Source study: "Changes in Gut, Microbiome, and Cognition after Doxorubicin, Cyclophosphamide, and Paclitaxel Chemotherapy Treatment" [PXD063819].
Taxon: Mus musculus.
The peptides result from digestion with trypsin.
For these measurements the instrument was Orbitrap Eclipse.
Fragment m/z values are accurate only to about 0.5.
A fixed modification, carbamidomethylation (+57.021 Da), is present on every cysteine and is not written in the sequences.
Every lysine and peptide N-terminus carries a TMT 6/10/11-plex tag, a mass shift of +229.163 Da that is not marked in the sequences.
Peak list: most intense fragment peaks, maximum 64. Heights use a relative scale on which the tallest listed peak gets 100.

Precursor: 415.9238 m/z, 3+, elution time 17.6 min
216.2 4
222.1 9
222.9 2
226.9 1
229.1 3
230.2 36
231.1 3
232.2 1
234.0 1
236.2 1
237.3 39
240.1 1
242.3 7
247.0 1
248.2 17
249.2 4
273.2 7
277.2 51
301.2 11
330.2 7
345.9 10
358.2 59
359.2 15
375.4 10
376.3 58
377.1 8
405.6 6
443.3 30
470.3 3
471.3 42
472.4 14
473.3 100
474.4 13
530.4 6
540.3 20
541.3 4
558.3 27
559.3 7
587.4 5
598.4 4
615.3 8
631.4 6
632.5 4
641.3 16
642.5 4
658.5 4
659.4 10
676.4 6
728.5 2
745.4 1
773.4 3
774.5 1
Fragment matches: 473.3 y2 | 358.2 b2 | 376.3 y1 | 471.3 b3 | 237.3 y2++ | 443.3 a3 | 558.3 b4 | 540.3 b4-H2O | 641.3 b5-H2O | 359.2 b2 13C | 472.4 b3 13C | 474.4 y2 13C | 301.2 b1 | 659.4 b5 | 377.1 y1 13C | 273.2 a1 | 559.3 b4 13C | 587.4 y3 | 541.3 b4-H2O 13C | 642.5 b5-H2O 13C | 773.4 b6 | 774.5 b6 13C
Peptide call: AGISTNPK
Est. probability: 99%
Next best: none close
Explained intensity: 69%
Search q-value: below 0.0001
Observed mass: 1244.750 Da
Order taken from the database: none